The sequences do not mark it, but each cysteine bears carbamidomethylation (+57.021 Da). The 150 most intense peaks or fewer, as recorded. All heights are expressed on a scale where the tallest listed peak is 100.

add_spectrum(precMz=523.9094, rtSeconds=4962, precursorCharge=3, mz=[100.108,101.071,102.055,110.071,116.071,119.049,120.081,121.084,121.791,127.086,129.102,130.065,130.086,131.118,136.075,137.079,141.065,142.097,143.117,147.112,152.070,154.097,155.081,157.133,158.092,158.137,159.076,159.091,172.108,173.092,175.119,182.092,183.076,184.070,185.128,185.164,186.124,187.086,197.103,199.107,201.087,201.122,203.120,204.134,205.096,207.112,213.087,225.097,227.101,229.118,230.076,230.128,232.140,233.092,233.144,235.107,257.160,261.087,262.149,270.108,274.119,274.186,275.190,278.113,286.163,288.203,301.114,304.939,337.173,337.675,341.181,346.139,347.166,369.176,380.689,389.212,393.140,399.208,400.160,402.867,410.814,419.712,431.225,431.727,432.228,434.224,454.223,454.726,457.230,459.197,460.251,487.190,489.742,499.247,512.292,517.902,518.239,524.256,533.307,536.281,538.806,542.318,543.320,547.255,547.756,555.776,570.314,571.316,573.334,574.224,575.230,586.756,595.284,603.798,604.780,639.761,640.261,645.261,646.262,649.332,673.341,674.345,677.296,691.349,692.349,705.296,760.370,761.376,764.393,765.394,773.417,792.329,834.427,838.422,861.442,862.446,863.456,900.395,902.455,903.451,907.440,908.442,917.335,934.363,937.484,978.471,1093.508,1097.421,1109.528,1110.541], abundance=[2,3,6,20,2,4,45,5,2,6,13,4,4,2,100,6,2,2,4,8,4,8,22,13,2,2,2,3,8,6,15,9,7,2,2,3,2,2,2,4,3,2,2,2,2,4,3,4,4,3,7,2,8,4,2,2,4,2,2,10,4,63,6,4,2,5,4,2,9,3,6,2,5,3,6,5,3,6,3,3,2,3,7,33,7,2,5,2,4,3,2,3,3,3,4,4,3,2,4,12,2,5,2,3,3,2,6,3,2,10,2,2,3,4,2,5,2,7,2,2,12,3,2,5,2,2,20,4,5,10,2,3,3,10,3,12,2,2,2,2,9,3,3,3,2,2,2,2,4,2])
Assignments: [(136.08, "imm. Y"), (274.19, "y2"), (120.08, "imm. F"), (110.07, "imm. H"), (760.37, "y6"), (175.12, "y1"), (536.28, "y4"), (673.34, "y5"), (574.22, "b5-H2O"), (907.44, "y7"), (337.17, "y5 2+"), (182.09, "b2-H2O"), (172.11, "a2"), (183.08, "b2-NH3"), (645.26, "b6-H2O"), (230.08, "int. ND"), (380.69, "y6 2+"), (275.19, "y2 13C"), (137.08, "imm. Y 13C"), (121.08, "imm. F 13C"), (639.76, "b11-H2O 2+"), (454.22, "y7 2+"), (389.21, "y3"), (278.11, "int. YN"), (517.90, "parent-H2O 3+"), (225.10, "int. SH"), (301.11, "int. NDA"), (257.16, "y2-NH3"), (207.11, "int. AY-CO"), (761.38, "y6 13C"), (400.16, "int. HFD"), (908.44, "y7 13C"), (674.35, "y5 13C"), (489.74, "y8 2+"), (101.07, "a1"), (792.33, "b7-H2O"), (547.76, "y9 2+ 13C"), (547.26, "y9 2+"), (337.68, "y5 2+ 13C"), (487.19, "int. SHFD"), (518.24, "parent-H2O 3+ 13C"), (459.20, "b4-H2O"), (393.14, "int. YND"), (978.47, "y8"), (646.26, "b6-H2O 13C"), (235.11, "int. AY"), (197.10, "int. SH-CO"), (158.09, "y1-NH3"), (346.14, "b3-NH3"), (640.26, "b11-H2O 2+ 13C"), (677.30, "y11-NH3 2+"), (1093.51, "y9"), (454.73, "y7 2+ 13C"), (575.23, "b5-H2O 13C")]
Sequence: QAYNDAFSHFDVR [near certain, 99%]
Modifications: none
Theoretical neutral mass: 1568.7008 Da
Error: +3.5 ppm
Intensity explained: 54%
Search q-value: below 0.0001
Neutral mass: 1568.706 Da

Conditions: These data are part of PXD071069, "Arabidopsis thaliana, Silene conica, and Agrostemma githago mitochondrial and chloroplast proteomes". The sample: organism: Arabidopsis thaliana; strain: Col-0; material: purified chloroplasts from rosette leaves; time: about 9 weeks after sowing; medium: potting mix, short day (10 h light); extract: PreOmics iST lysis, S-trap tryptic digest. For digestion, trypsin was used. Which instrument and fragmentation? Q Exactive HF and HCD.